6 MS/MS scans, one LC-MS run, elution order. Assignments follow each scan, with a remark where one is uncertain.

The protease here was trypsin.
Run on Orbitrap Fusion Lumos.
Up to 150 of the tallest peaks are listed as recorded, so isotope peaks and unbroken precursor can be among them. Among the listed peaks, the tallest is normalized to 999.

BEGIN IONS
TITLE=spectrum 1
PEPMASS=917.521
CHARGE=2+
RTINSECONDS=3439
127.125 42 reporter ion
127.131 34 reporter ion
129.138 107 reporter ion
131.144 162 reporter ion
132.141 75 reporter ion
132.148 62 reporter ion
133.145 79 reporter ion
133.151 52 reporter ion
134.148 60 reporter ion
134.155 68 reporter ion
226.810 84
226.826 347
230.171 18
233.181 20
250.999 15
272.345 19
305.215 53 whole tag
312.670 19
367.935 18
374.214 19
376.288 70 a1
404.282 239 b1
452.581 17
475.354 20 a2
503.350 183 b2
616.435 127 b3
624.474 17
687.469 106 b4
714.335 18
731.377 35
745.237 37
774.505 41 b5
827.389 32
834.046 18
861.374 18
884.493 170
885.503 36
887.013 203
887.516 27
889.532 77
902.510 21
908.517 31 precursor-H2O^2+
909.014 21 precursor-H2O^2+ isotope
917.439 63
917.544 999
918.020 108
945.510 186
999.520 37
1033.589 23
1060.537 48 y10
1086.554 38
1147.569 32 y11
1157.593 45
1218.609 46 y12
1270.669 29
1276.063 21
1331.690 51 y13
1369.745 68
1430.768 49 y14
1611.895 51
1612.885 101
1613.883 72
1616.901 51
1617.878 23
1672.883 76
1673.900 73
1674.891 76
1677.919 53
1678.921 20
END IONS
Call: (+304.21)-VVLASNGSQVTVSP(+15.99)R
Posterior probability: 35%

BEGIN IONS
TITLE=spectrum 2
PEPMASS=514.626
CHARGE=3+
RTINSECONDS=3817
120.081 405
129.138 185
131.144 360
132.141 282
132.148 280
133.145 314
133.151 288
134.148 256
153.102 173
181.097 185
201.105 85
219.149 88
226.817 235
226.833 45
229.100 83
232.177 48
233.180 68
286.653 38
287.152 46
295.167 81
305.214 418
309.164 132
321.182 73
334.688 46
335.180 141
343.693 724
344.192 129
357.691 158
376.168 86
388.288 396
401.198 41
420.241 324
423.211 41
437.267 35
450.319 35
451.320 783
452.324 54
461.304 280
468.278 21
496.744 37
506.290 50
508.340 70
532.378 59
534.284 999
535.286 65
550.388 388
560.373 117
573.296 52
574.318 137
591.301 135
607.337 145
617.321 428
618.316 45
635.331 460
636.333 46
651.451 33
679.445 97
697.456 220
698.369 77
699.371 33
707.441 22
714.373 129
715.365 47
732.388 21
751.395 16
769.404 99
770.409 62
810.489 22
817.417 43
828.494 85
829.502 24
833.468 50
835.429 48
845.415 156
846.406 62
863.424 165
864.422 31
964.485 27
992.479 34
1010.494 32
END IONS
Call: unknown

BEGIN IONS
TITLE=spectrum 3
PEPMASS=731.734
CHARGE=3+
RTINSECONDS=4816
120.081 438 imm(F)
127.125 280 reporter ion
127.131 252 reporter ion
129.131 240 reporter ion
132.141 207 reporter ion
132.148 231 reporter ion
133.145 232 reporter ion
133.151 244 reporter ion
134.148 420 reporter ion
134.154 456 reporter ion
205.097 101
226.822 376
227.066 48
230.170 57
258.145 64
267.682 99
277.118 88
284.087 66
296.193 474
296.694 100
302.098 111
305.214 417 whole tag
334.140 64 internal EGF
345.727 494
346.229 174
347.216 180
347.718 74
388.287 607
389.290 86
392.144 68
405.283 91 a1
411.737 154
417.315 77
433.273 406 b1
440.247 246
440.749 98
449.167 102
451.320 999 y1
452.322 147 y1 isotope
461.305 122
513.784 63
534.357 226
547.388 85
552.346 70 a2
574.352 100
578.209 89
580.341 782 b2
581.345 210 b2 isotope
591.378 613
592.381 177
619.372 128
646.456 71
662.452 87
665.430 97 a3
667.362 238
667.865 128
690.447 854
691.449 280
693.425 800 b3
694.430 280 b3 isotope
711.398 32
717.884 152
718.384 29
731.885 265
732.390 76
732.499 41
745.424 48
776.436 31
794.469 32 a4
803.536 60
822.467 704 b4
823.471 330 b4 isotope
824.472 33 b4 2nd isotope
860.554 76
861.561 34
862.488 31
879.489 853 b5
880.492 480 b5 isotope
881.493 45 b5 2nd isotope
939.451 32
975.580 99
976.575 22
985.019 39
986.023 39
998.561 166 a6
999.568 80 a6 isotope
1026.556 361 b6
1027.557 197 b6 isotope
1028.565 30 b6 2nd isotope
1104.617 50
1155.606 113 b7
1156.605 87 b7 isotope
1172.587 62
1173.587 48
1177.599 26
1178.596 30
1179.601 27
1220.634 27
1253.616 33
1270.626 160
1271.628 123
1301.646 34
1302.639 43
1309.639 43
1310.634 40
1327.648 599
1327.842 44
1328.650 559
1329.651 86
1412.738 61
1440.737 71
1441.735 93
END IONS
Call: (+304.21)-QFIEGFEEGIVGMK(+304.21) via the M+1 peak
Posterior probability: 99%
PTMs: a TMTpro tag on the N-terminus and a TMTpro tag on K14
Calculated mass: 2191.1844 Da
From protein: Trigger factor (tig, A0A162GS38)
Taxon: Bdellovibrio bacteriovorus

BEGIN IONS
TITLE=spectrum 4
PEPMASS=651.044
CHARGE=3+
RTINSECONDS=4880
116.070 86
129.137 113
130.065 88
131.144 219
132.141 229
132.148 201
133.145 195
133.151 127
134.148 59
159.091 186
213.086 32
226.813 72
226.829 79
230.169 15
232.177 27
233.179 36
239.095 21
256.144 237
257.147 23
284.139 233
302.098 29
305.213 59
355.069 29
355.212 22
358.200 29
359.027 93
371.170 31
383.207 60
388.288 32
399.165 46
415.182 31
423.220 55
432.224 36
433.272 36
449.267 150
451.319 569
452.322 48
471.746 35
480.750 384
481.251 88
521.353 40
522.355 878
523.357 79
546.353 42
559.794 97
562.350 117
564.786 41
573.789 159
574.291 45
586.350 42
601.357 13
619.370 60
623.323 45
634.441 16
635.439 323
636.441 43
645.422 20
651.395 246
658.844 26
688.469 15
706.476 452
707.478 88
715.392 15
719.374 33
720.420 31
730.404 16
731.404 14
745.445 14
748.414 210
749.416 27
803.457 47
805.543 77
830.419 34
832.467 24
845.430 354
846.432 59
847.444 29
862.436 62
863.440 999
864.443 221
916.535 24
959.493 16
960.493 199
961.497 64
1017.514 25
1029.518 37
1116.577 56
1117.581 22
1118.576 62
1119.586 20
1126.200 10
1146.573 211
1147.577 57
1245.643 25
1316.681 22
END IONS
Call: unassigned

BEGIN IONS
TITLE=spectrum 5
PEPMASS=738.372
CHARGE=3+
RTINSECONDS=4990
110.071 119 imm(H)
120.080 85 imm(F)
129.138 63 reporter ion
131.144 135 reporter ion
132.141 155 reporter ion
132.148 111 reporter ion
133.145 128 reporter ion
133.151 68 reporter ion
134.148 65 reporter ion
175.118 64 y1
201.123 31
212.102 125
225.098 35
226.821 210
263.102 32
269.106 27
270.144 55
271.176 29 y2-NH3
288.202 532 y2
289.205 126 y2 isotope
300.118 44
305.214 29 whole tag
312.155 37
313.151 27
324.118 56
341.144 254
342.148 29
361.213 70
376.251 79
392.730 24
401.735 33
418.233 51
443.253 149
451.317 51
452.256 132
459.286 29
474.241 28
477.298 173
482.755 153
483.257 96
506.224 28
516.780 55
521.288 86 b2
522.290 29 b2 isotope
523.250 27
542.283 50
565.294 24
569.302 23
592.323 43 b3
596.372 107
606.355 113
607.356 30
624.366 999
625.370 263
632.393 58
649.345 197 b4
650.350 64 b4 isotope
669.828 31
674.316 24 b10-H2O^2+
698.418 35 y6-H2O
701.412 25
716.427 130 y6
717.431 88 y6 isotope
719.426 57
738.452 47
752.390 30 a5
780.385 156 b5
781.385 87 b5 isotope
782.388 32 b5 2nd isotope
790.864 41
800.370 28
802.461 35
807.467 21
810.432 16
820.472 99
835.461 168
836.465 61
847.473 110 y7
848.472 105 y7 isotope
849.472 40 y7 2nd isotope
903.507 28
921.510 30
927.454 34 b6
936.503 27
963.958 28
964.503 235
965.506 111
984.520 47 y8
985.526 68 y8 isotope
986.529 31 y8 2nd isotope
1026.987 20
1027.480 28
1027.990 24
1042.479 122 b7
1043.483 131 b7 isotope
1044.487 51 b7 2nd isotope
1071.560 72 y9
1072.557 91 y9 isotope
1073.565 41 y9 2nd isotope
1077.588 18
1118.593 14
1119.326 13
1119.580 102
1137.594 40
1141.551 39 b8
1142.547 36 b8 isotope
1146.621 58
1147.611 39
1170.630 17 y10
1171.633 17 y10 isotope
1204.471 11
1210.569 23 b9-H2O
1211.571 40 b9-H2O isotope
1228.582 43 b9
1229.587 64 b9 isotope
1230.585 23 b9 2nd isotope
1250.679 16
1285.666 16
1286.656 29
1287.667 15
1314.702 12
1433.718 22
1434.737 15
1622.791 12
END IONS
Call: (+304.21)-TDAGMFDVSHMTIVDLR via the M+1 peak
Posterior probability: 99%
PTMs: a TMTpro tag on the N-terminus
Calculated mass: 2211.0989 Da

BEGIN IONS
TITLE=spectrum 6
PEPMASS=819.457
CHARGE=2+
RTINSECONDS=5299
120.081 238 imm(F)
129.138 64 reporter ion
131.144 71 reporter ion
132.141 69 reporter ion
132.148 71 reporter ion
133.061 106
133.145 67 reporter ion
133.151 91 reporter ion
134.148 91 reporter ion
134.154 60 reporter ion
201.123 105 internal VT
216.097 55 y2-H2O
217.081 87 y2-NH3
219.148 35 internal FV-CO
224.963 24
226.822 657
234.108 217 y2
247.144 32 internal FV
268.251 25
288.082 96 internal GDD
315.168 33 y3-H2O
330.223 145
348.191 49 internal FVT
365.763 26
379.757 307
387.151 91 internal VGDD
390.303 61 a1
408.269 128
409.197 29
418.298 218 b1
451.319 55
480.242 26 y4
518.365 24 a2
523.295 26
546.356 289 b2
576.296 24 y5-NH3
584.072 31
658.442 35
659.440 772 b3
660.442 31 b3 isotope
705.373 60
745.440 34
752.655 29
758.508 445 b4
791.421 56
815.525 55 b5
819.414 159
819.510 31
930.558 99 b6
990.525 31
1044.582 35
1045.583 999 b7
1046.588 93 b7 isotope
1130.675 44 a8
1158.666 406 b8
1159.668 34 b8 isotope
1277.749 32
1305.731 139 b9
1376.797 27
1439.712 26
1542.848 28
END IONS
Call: (+304.21)-IQLVGDDLFVTN
Posterior probability: 99%
PTMs: a TMTpro tag on the N-terminus
Calculated mass: 1636.8997 Da